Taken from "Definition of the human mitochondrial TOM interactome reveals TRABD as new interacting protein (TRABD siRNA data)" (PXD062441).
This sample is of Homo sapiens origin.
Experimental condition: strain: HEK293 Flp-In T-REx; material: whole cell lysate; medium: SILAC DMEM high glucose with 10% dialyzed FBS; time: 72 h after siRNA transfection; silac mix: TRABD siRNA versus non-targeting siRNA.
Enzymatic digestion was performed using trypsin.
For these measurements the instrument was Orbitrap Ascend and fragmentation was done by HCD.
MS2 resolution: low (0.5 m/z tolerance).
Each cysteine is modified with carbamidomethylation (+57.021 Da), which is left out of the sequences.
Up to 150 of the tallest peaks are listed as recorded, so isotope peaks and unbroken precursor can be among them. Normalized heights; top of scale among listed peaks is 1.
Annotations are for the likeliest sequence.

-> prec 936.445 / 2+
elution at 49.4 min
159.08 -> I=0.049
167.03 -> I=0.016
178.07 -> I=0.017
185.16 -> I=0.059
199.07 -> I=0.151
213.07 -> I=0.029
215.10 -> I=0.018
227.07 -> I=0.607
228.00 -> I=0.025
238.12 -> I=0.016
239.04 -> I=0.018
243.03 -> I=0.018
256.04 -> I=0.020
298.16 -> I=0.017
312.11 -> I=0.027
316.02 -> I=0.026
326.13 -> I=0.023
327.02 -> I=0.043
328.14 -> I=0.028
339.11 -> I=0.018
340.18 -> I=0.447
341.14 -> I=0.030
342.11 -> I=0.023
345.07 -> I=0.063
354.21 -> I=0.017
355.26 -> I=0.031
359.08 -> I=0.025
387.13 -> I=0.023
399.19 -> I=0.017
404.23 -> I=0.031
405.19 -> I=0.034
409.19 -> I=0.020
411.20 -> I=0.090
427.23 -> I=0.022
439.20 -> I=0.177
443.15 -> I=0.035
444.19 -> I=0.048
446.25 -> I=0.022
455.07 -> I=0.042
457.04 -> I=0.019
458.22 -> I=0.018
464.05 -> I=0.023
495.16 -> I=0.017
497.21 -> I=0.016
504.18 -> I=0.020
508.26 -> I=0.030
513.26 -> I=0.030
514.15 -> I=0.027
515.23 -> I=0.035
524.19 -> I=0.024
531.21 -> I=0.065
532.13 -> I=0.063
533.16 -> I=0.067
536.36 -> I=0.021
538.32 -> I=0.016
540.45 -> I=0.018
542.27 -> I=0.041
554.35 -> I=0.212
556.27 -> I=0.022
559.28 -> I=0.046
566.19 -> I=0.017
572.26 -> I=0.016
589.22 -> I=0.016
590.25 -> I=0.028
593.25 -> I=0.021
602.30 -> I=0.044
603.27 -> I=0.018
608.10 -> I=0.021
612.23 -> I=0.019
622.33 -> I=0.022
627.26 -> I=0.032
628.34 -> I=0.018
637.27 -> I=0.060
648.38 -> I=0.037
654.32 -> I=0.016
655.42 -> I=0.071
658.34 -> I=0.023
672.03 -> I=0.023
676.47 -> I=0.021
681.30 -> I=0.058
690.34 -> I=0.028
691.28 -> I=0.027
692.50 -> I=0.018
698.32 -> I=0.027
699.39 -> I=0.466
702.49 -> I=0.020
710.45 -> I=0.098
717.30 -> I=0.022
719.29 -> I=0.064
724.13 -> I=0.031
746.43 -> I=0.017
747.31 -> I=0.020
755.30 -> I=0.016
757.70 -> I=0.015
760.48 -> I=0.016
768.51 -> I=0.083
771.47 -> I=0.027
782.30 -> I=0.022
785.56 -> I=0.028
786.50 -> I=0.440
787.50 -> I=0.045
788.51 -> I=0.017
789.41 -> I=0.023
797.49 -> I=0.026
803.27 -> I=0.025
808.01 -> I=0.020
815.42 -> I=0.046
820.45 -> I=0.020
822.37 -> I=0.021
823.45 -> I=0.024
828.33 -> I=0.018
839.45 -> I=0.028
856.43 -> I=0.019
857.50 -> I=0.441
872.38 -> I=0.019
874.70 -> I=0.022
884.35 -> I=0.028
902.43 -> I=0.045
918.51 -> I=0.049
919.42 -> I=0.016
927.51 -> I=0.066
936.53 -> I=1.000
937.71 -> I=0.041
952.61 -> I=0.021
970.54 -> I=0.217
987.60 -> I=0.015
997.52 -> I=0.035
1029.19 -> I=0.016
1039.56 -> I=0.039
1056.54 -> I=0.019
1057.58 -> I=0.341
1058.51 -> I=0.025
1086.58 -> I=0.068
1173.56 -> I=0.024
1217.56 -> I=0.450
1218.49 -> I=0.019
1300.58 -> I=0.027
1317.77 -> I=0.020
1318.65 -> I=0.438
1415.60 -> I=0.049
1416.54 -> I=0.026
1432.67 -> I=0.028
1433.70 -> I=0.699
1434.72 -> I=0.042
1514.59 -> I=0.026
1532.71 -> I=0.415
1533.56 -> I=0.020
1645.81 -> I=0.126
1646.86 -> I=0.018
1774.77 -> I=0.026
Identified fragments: 185.16 = y1 +R[Label:13C(6)15N(4)], 345.07 = y2 +C, 444.19 = y3 +V, 531.21 = y4 +S, 602.30 = y5 +A, 699.39 = y6 +P, 786.50 = y7 +S, 857.50 = y8 +A, 970.54 = y9 +L, 1057.58 = y10 +S, 1217.56 = y11 +C, 1318.65 = y12 +T, 1433.70 = y13 +D, 1532.71 = y14 +V, 1645.81 = y15 +I, 227.07 = b2 +PE, 340.18 = b3 +I, 439.20 = b4 +V, 554.35 = b5 +D, 655.42 = b6 +T, 815.42 = b7 +C, 902.43 = b8 +S, 1086.58 = b10 +LA, 1173.56 = b11 +S, 427.23 = y3-NH3, 513.26 = y4-H2O, 681.30 = y6-H2O, 768.51 = y7-H2O, 839.45 = y8-H2O, 952.61 = y9-H2O, 1039.56 = y10-H2O, 536.36 = b5-H2O, 637.27 = b6-H2O, 884.35 = b8-H2O, 997.52 = b9-H2O, 199.07 = a2, 411.20 = a4, 927.51 = p-H2O++, 603.27 = y5 13C, 1218.49 = y11 13C, 1434.72 = y13 13C, 1533.56 = y14 13C, 1646.86 = y15 13C
Proposed peptide: PEIVDTCSLASPASVCR[Label:13C(6)15N(4)]
Chance of being right: 99%
Monoisotopic mass: 1870.8793 Da | Bonds covered: 15 of 16 | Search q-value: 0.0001 | Protein match: Leukotriene A-4 hydrolase (LTA4H, P09960) | Position in protein: 2-18 | Taxon: Homo sapiens | Measured neutral mass: 1870.875 Da | Order not shown by the fragments: P1-E2